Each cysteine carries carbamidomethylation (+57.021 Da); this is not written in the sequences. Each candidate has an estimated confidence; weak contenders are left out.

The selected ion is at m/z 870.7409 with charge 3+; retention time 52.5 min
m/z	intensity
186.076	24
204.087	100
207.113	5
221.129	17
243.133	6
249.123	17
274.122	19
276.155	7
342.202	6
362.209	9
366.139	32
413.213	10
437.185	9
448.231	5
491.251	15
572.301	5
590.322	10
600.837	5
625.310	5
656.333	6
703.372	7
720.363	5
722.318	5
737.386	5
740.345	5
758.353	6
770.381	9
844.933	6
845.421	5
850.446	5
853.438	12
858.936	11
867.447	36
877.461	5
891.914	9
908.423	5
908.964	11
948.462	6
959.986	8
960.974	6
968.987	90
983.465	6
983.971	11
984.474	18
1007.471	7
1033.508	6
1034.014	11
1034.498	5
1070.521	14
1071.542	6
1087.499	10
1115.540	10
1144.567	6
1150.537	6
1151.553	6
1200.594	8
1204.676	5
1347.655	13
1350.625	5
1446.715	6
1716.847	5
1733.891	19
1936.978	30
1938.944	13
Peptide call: TFLEVFLNNSGVHEK carrying about 876 Da of N-glycan of unsettled composition (prob. 90%)
Observed mass: 2609.201 Da
Labelled peaks: 204.09 [HexNAc]; 968.99 [Y1^2]; 867.45 [Y0^2]; 366.14 [HexHexNAc]; 1936.98 [Y1]; 186.08 [HexNAc-H2O]; 1733.89 [Y0]; 249.12 [b2]; 221.13 [a2]; 491.25 [b4]; 1070.52 [Y2^2]; 590.32 [b5]; 413.21 [y3]; 770.38 [y7]; 362.21 [b3]; 276.16 [y2]; 1151.55 [Y3^2]; 656.33 [y6]; 1144.57 [y10]; 243.13 [internal LE]; 342.20 [internal LEV]; 572.30 [b5-H2O]; 737.39 [b6]; 207.11 [y3^2]

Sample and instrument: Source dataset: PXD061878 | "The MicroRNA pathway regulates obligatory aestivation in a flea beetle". The sample was sourced from Psylliodes chrysocephalus. Sample details: material: whole body, adult females (pool of 4). enzyme=trypsin. Instrument: Q Exactive; fragmentation: HCD.